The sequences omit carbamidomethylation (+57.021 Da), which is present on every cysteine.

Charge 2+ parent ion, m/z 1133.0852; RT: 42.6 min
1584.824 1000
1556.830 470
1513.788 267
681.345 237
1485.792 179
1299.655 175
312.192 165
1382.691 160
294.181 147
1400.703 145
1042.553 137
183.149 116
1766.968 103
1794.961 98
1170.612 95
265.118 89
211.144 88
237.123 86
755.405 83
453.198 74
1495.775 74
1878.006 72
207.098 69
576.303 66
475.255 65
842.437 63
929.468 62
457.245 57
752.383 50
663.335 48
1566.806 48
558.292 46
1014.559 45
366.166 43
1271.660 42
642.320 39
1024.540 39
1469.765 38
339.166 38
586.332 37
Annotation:
mz,ion
183.149,int(PI-CO)
207.098,y2
211.144,int(PI)
237.123,int(TY-CO)
265.118,int(TY)
294.181,int(PIT-H2O)
312.192,int(PIT)
366.166,int(TYT)
453.198,y4-H2O
475.255,int(PITY)
576.303,int(PITYT)
642.320,b5
663.335,y6-H2O
681.345,y6
752.383,y7
755.405,b6
842.437,b7
929.468,b8
1014.559,a9
1024.540,b9-H2O
1042.553,b9
1170.612,b10
1271.660,a11
1299.655,b11
1382.691,b12-H2O
1400.703,b12
1485.792,a13
1495.775,b13-H2O
1513.788,b13
1556.830,a14
1566.806,b14-H2O
1584.824,b14
1766.968,a16
1794.961,b16
1878.006,b17-H2O
Best candidate: RVEEQLSSLQETLAPITYTS (confident, 99%)
Mods: none; Molecular formula: C98H161N25O36; Theoretical neutral mass: 2264.1536 Da; Precursor mass error: +1.0 ppm; Backbone bonds with an ion: 12 of 19; Stretches of unproven order: R1-Q5, P15-I16, T17-Y18, T19-S20

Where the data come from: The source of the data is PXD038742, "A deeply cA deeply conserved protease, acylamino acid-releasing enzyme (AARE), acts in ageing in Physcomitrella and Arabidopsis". Recorded for this sample: organism: Physcomitrella patens. Cleaved with trypsin. Acquisition instrument: Q Exactive.